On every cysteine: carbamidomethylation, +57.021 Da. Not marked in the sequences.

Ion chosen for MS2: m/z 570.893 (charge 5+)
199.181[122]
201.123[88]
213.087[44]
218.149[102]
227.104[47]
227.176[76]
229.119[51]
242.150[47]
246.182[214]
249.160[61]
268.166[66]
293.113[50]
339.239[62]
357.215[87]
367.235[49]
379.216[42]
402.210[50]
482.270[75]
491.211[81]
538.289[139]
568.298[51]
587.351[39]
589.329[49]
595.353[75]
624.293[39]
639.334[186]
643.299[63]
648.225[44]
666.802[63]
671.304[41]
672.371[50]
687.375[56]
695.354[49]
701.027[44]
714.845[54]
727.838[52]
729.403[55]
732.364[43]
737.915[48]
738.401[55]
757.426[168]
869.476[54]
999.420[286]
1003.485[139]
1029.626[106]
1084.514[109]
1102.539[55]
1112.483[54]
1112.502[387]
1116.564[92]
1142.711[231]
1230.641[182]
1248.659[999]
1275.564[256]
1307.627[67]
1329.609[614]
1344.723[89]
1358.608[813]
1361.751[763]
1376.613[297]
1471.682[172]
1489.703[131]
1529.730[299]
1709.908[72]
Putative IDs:
#1 CKDDELTHLYTLILRPDQTYEVK | 98%
Chemical formula: C126H200N32O41S
Calculated monoisotopic mass: 2849.4269 Da
Explained intensity: 66%
Cleavages seen: 12 of 22
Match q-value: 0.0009
Neutral mass: 2849.429 Da
Order taken from the database: C1-E5, L6-H8, R15-D17, Y20-E21, V22-K23
Assigned peaks:
199.181[122] <int LI-CO>
201.123[88] <int EV-CO>
213.087[44] <int PD>
218.149[102] <n/a>
227.104[47] <n/a>
227.176[76] <int LI>
229.119[51] <int EV>
242.150[47] <n/a>
246.182[214] <y2>
249.160[61] <n/a>
268.166[66] <n/a>
293.113[50] <int YE>
339.239[62] <n/a>
357.215[87] <y3-H2O>
367.235[49] <n/a>
379.216[42] <n/a>
402.210[50] <n/a>
482.270[75] <int LRPD>
491.211[81] <b8-H2O²⁺>
538.289[139] <y4>
568.298[51] <y9²⁺>
587.351[39] <n/a>
589.329[49] <n/a>
595.353[75] <n/a>
624.293[39] <n/a>
639.334[186] <y5>
643.299[63] <n/a>
648.225[44] <b5>
666.802[63] <n/a>
671.304[41] <n/a>
672.371[50] <y11-H2O²⁺>
687.375[56] <n/a>
695.354[49] <b17³⁺>
701.027[44] <n/a>
714.845[54] <n/a>
727.838[52] <n/a>
729.403[55] <y12-NH3²⁺>
732.364[43] <n/a>
737.915[48] <y12²⁺>
738.401[55] <n/a>
757.426[168] <n/a>
869.476[54] <n/a>
999.420[286] <b8>
1003.485[139] <n/a>
1029.626[106] <n/a>
1084.514[109] <a9>
1102.539[55] <n/a>
1112.483[54] <n/a>
1112.502[387] <b9>
1116.564[92] <n/a>
1142.711[231] <n/a>
1230.641[182] <y10-H2O>
1248.659[999] <y10>
1275.564[256] <b10>
1307.627[67] <n/a>
1329.609[614] <n/a>
1344.723[89] <y11-NH3>
1358.608[813] <b11-H2O>
1361.751[763] <y11>
1376.613[297] <b11>
1471.682[172] <b12-H2O>
1489.703[131] <b12>
1529.730[299] <n/a>
1709.908[72] <n/a>

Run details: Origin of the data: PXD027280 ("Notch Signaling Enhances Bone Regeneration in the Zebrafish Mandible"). The sample was taken from Danio rerio. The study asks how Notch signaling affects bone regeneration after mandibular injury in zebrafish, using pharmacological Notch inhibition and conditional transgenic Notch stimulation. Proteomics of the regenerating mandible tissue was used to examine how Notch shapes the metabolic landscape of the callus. Cleaved with trypsin. The spectra were recorded on Q Exactive HF. Processing: isotope clusters collapsed and converted to charge 1; other peaks left as measured.